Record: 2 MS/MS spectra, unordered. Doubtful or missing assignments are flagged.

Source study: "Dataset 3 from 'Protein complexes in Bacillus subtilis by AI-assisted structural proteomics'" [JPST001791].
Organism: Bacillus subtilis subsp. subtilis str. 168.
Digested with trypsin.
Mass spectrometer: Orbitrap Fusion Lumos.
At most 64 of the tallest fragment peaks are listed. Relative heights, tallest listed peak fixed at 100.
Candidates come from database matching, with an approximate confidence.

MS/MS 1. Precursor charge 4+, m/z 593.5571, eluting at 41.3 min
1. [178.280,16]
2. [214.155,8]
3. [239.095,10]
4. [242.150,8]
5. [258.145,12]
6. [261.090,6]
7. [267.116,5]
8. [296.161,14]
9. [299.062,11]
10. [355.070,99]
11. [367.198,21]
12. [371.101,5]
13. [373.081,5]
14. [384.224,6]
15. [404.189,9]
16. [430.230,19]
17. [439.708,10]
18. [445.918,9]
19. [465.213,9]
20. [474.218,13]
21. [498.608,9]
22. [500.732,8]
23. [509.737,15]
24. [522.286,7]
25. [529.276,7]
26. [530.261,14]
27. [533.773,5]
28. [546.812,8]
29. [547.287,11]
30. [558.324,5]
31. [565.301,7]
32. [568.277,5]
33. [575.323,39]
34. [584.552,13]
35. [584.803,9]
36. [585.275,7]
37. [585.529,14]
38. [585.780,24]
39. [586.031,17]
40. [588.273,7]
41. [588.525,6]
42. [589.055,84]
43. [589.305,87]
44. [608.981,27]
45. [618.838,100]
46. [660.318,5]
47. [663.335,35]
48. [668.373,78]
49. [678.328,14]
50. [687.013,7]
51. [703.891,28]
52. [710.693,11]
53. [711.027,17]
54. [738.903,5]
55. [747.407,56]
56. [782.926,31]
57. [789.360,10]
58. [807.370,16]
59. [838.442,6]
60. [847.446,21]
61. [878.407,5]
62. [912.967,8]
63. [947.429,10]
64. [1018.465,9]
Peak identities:
430.230 y4
558.324 y5
546.812 y10++
575.323 y11++
618.838 y12++
668.373 y13++
445.918 y13+++
703.891 y14++
747.407 y15++
498.608 y15+++
782.926 y16++
522.286 y16+++
847.446 y17++
565.301 y17+++
912.967 y18++
608.981 y18+++
663.335 y19+++
687.013 y20+++
710.693 y21+++
242.150 b2
384.224 b4
547.287 b5
678.328 b6
807.370 b7
878.407 b8
838.442 y17-H2O++
296.161 b3-NH3
367.198 b4-NH3
529.276 b5-H2O
530.261 b5-NH3
660.318 b6-H2O
789.360 b7-H2O
947.429 b9-H2O
1018.465 b10-H2O
214.155 a2
589.055 p-H2O++++
589.305 p-NH3++++
258.145 internal-SAV
261.090 internal-ME
711.027 y21+++ 13C
Peptide candidates:
#1 QLAAYMEASAVSGGHQVLKPADK (0.99)

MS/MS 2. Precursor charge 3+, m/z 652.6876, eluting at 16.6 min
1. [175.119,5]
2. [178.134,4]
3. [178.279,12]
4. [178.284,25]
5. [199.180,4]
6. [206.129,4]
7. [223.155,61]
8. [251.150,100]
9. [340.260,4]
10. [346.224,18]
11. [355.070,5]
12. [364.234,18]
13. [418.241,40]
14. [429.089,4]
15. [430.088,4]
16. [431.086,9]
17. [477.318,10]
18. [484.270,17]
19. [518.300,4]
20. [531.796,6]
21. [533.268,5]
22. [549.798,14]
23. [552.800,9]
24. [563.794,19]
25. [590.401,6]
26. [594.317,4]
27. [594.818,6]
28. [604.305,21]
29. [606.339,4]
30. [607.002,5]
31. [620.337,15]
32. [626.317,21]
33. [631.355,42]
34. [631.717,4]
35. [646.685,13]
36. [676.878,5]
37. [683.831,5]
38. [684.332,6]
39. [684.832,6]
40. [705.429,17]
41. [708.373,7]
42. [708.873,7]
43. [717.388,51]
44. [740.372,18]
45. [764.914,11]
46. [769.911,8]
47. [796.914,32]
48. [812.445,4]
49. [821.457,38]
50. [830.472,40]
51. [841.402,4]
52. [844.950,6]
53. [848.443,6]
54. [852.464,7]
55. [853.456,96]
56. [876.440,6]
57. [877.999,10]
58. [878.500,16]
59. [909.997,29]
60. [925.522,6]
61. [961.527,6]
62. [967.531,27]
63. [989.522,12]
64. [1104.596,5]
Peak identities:
175.119 y1
418.241 y4
533.268 y5
604.305 y6
717.388 y7
830.472 y8
967.531 y9
484.270 y9++
1104.596 y10
552.800 y10++
626.317 y11++
683.831 y12++
740.372 y13++
796.914 y14++
853.456 y15++
909.997 y16++
607.002 y16+++
251.150 b2
364.234 b3
477.318 b4
590.401 b5
705.429 b6
852.464 b7
989.522 b8
563.794 b9++
620.337 b10++
676.878 b11++
769.911 b13++
594.317 y11-CH4SO++
708.373 y13-CH4SO++
764.914 y14-CH4SO++
821.457 y15-CH4SO++
844.950 y15-NH3++
877.999 y16-CH4SO++
346.224 b3-H2O
925.522 b8-CH4SO
223.155 a2
961.527 a8
631.355 p-CH4SO+++
646.685 p-H2O+++
340.260 internal-LLL
594.818 y11-CH4SO++ 13C
684.332 y12++ 13C
684.832 y12++ 13C2
708.873 y13-CH4SO++ 13C
878.500 y16-CH4SO++ 13C
Peptide candidates:
#1 HLLLLDM(+15.99)HHIIADGVSR (0.60)
#2 HLLLIDM(+15.99)HHIIADGVSR (0.35)
Leucine and isoleucine cannot be told apart here.